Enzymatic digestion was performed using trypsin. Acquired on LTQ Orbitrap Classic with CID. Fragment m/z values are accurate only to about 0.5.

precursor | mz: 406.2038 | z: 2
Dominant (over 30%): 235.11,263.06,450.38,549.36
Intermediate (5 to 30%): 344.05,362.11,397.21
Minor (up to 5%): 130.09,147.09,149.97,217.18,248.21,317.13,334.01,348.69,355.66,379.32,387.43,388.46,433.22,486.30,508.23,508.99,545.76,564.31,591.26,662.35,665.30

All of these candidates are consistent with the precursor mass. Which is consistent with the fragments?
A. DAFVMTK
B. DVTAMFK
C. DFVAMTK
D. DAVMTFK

Option C.

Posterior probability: 0.99
Fragment annotation: 549.36 -> y5, 263.06 -> b2, 235.11 -> a2, 450.38 -> y4, 397.21 -> parent-H2O²⁺, 362.11 -> b3, 344.05 -> b3-H2O, 248.21 -> y2, 379.32 -> y3, 665.30 -> b6, 564.31 -> b5, 147.09 -> y1